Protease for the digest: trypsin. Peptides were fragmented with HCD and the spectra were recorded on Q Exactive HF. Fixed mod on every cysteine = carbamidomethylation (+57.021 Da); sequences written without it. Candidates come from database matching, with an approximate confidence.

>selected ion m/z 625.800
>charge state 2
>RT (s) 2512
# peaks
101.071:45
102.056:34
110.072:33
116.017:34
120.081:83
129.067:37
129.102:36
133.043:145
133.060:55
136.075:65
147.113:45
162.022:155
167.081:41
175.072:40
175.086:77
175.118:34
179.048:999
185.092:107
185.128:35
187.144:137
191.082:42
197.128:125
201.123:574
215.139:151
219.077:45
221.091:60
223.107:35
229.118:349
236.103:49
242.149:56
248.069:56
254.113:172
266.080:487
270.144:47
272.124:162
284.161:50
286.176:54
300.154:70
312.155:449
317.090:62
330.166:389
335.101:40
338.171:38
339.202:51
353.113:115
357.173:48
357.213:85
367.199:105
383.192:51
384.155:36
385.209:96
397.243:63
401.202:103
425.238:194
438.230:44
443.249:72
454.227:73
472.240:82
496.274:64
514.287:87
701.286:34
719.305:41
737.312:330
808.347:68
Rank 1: DLTLAPSSLSSC
Probability correct: 0.99
Modified residues: only the fixed ones; Molecular formula: C51H87N13O21S; Share of listed intensity explained: 74%; Backbone bonds with an ion: 7 of 11; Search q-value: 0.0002; Peptide ends: one end was not made by the enzyme
Peak annotations:
* 133.04 = immonium C(cam)
* 167.08 = internal-PS-H2O
* 175.07 = internal-SS
* 179.05 = y1
* 185.09 = internal-PS
* 185.13 = internal-LA
* 187.14 = internal-LT-CO
* 197.13 = internal-LT-H2O
* 201.12 = a2
* 215.14 = internal-LT
* 229.12 = b2
* 248.07 = y2-H2O
* 254.11 = internal-PSS-H2O
* 266.08 = y2
* 272.12 = internal-PSS
* 286.18 = internal-TLA
* 312.16 = b3-H2O
* 330.17 = b3
* 335.10 = y3-H2O
* 353.11 = y3
* 385.21 = internal-PSSL
* 425.24 = b4-H2O
* 443.25 = b4
* 472.24 = internal-PSSLS
* 496.27 = b5-H2O
* 514.29 = b5
* 719.31 = y7-H2O
* 737.31 = y7
* 808.35 = y8